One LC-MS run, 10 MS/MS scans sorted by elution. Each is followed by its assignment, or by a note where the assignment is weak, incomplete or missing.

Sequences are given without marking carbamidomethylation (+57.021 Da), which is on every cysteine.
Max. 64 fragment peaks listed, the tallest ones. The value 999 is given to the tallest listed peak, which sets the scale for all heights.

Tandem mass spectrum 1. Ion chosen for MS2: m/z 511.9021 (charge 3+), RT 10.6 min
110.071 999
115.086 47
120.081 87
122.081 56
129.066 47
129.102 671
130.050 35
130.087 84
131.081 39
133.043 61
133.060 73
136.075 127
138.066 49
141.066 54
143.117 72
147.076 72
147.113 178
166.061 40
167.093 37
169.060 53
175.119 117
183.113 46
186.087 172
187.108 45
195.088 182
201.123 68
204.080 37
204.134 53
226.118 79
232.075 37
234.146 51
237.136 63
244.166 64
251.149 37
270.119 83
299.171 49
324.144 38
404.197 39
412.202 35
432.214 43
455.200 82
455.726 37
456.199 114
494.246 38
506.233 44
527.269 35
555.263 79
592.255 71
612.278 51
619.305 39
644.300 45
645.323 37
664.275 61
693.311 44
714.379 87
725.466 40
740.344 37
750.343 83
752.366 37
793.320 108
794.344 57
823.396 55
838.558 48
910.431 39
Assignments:
  110.071 Imm-H
  120.081 Imm-F
  133.060 y1
  167.093 a2
  195.088 b2
  270.119 y2
  324.144 b3-H2O
  412.202 b9-H2O²⁺
  455.200 y4
  456.199 b5
  506.233 prec-NH3³⁺
  527.269 a6
  555.263 b6
  592.255 y5
  612.278 b7
  693.311 y6
  740.344 b8
  794.344 y7
  823.396 b9-H2O
Candidate: HGFGGVGQTTHGQHN (99%)
Elemental formula: C64H92N24O21 | Bond coverage: 10 of 14 | Stretches of unproven order: H1-G2, F3-G5, G12-Q13

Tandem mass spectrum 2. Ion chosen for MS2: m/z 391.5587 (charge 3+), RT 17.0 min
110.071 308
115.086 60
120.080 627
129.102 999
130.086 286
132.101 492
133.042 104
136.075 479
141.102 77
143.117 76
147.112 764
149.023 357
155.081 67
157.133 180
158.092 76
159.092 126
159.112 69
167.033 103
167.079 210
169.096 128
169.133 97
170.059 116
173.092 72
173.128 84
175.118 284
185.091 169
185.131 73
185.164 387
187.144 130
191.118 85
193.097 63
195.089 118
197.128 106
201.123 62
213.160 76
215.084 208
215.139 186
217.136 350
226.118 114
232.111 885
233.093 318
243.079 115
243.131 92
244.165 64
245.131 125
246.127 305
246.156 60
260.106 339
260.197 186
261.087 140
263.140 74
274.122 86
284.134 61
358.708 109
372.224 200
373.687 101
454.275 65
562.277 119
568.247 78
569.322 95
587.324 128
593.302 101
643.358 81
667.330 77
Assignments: -
Candidate: unassigned

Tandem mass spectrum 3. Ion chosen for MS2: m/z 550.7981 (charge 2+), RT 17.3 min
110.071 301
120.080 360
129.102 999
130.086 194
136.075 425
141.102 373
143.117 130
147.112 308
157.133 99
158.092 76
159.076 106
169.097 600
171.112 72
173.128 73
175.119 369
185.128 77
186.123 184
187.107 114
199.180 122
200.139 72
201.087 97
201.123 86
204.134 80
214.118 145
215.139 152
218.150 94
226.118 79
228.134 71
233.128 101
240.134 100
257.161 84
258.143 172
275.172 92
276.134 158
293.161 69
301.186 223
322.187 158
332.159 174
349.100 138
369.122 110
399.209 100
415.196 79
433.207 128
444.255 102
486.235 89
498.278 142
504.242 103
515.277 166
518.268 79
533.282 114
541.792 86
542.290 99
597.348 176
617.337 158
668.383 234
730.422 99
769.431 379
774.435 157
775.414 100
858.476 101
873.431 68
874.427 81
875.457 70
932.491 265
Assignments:
  159.076 a2
  332.159 y3
  415.196 y4-H2O
  433.207 y4
  486.235 y5-H2O
  504.242 y5
  541.792 prec-H2O²⁺
  542.290 prec-NH3²⁺
  617.337 y6
  730.422 y7
  769.431 b8
Candidate: ADIAIIATAQN (40%)

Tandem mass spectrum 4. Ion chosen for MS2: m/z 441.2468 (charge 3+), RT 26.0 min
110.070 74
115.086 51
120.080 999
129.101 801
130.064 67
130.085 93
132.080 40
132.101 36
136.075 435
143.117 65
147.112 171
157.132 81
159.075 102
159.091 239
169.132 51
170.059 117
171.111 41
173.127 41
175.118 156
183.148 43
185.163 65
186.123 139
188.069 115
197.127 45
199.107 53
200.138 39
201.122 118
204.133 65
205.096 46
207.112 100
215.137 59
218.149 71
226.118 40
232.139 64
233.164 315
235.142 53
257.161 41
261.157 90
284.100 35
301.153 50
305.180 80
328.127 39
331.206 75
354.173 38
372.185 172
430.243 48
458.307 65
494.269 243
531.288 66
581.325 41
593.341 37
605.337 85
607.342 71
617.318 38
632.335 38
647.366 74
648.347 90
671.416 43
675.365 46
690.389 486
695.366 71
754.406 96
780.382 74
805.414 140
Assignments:
  120.080 Imm-F
  136.075 Imm-Y
  169.132 internal PV-CO
  175.118 y1
  186.123 internal GK
  197.127 internal PV
  232.139 y2
  233.164 a2
  257.161 internal AGK
  261.157 b2
  331.206 y3
  372.185 internal AGKD
  494.269 y4
  531.288 y10²⁺
  593.341 y5
  632.335 b6
  690.389 y6
  805.414 y7
Candidate: FLAGKDPVYVGR (50%) / FIAGKDPVYVGR (50%)

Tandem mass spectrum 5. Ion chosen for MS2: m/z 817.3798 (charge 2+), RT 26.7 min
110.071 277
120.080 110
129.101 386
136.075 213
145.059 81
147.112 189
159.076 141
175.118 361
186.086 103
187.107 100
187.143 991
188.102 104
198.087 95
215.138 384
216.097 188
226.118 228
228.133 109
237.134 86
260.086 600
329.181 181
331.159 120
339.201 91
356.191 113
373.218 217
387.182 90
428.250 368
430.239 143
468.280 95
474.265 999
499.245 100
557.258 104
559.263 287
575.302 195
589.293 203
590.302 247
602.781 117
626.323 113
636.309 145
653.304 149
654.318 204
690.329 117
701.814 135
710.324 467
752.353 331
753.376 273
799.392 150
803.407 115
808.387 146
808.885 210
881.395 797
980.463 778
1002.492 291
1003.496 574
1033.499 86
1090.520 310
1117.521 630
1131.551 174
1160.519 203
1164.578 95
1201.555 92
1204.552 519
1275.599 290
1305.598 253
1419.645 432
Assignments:
  129.101 y1-H2O
  145.059 b2
  147.112 y1
  260.086 b3
  387.182 y3-H2O
  575.302 y5
  690.329 y6
  803.407 y7
  1033.499 y9
  1090.520 y10
  1201.555 y11-NH3
  1275.599 y12
Candidate: SGDVGQGTELDGLEEK (90%)
Elemental formula: C66H108N18O30 | Bond coverage: 9 of 15 | Stretches of unproven order: S1-G2, G5-Q6, T8-E9, G12-E15

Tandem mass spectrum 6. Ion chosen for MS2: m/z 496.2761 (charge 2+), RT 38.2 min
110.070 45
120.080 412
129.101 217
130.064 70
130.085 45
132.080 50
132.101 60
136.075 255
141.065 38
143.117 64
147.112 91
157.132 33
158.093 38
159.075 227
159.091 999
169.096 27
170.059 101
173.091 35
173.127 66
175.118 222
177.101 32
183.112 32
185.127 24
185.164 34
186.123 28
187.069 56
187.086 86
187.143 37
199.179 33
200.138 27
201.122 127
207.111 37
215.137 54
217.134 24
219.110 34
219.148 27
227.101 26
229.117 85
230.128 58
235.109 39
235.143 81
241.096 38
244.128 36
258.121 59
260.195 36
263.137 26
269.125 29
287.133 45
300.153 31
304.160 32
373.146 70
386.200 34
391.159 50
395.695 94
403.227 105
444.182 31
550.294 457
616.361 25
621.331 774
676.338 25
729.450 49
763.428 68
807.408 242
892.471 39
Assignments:
  120.080 Imm-F
  129.101 y1-H2O
  130.085 y1-NH3
  147.112 y1
  201.122 a2
  229.117 b2
  260.195 y2
  616.361 y5
  763.428 y6
  892.471 y7
Candidate: VEFQDILK (75%)

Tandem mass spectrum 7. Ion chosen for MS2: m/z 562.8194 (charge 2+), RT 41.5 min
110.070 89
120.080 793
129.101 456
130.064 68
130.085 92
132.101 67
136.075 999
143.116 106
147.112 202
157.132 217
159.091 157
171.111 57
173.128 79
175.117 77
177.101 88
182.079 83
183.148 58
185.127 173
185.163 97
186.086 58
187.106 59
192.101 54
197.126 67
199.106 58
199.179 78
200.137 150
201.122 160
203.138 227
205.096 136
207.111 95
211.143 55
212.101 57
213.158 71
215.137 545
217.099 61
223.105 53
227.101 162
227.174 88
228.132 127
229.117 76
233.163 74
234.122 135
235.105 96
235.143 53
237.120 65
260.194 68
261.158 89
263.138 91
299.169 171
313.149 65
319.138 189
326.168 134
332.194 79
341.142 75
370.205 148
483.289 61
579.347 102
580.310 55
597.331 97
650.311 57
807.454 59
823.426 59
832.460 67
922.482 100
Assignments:
  157.132 a2
  185.127 b2
  203.138 y2
  299.169 b3
  370.205 b4
  483.289 b5
  580.310 b6-NH3
  597.331 b6
  823.426 b8
Candidate: ALNALNPEVLA (90%)
Elemental formula: C50H85N13O16 | Bond coverage: 7 of 10 | Stretches of unproven order: A1-L2, P7-E8, L10-A11

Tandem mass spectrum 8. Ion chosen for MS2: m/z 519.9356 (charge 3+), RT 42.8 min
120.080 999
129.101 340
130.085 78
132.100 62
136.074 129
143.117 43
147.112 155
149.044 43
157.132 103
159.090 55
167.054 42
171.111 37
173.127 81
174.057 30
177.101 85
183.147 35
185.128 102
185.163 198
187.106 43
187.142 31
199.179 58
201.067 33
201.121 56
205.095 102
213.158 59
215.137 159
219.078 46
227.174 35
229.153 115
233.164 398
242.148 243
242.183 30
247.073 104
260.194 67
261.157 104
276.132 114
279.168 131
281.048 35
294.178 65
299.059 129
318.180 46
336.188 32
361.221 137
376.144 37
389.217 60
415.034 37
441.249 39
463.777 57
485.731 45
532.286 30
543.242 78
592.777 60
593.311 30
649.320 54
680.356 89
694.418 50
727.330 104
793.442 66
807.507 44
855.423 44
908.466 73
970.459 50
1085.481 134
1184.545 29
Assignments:
  120.080 Imm-F
  129.101 y1-H2O
  130.085 y1-NH3
  147.112 y1
  233.164 a2
  261.157 b2
  294.178 y2
  441.249 y3
  485.731 y8²⁺
  543.242 y9²⁺
  592.777 y10²⁺
  649.320 y11²⁺
  727.330 y6
  855.423 y7
  970.459 y8
  1085.481 y9
  1184.545 y10
Candidate: FILVDDKGNDFFK (99%)
Elemental formula: C74H108N16O21 | Bond coverage: 9 of 12 | Stretches of unproven order: F1-I2, G8-D10

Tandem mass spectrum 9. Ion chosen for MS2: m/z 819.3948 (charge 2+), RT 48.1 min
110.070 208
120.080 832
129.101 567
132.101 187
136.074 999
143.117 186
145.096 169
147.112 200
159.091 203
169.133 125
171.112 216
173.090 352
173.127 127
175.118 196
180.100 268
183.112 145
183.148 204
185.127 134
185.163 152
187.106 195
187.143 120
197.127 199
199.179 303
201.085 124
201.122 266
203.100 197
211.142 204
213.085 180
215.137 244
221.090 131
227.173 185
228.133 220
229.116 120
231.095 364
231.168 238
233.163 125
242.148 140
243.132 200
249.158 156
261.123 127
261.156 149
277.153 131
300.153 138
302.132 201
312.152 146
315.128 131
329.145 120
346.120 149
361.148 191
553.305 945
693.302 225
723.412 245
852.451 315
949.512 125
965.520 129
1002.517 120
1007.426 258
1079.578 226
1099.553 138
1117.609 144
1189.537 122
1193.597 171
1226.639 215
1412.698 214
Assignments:
  132.101 y1
  136.074 Imm-Y
  145.096 a2
  173.090 b2
  231.168 y2
  302.132 b3
  693.302 b6
  1007.426 b9
  1189.537 b11-H2O
Candidate: TAEDYLGQEVTEAVI (70%)

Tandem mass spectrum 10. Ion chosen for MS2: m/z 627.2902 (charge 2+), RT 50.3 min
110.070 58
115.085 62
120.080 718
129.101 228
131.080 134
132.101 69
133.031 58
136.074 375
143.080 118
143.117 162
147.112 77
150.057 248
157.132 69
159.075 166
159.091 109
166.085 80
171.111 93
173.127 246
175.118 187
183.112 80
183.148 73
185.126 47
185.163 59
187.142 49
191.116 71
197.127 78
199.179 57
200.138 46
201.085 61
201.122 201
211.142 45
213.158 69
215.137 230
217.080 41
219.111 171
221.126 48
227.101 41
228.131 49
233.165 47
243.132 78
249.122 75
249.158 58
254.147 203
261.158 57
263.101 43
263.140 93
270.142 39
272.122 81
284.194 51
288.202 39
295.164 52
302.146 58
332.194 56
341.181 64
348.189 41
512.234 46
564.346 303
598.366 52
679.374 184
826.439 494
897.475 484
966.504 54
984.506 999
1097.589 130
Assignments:
  115.085 a2
  120.080 Imm-F
  143.080 b2
  150.057 y1
  263.140 y2
  272.122 b3
Candidate: AAELSGDFAELM (25%)

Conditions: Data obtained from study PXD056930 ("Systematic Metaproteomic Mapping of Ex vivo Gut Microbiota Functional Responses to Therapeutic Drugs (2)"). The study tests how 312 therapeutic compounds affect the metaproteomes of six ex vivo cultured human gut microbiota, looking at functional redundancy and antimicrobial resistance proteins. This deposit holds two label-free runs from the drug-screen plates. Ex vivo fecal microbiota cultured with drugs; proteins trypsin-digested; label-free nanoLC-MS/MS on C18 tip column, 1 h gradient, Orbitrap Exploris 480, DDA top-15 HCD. The sample: organism: human gut metagenome; material: feces (ex vivo cultured gut microbiota). Cleavage enzyme: trypsin. Data were collected with HCD fragmentation on Orbitrap Exploris 480.